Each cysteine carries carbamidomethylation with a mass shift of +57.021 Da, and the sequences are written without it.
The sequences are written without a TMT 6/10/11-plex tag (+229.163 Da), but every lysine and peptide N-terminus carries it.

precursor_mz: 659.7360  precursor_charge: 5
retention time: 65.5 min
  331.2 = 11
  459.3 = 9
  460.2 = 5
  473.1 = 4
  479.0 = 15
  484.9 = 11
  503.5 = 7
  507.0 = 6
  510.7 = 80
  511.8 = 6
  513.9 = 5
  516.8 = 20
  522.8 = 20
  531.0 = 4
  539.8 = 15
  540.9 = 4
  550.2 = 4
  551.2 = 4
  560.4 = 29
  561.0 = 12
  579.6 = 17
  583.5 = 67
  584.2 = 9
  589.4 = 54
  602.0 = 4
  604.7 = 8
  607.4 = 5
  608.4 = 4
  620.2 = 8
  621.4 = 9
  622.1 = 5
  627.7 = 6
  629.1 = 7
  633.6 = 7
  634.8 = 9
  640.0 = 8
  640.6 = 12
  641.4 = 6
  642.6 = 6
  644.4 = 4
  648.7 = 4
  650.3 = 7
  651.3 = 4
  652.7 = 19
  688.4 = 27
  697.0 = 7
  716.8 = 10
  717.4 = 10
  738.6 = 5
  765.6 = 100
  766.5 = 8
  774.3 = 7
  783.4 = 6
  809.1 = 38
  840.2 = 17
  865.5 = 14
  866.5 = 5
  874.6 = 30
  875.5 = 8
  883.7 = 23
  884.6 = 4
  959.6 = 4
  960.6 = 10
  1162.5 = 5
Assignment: NM(+15.99)LHQSNAHSSILSPGPASDASADERK 0.99
Calculated monoisotopic mass: 3293.6464 Da | Mass error: -0.9 ppm | Explained intensity: 52% | Backbone bonds with an ion: 8 of 26 | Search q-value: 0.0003 | Species: Homo sapiens | Order not shown by the fragments: N1-S6, N7-I12, P17-S19, D20-D24, E25-K27
What each peak is:
  331.2 y3++
  479.0 b6++
  510.7 y13+++
  539.8 y14+++
  561.0 y8++
  589.4 b14+++
  688.4 y11++
  716.8 y12++
  765.6 y13++
  783.4 b12++
  809.1 y14++
  840.2 b13++
  865.5 y15++
  874.6 b14-H2O++
  883.7 b14++
  960.6 b16++

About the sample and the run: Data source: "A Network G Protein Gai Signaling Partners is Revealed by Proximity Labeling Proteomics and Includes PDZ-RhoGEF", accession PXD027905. The sample comes from Homo sapiens. The peptides come from proteins digested with trypsin. Measured on Orbitrap Fusion (CID). MS2 resolution: low (0.5 m/z tolerance).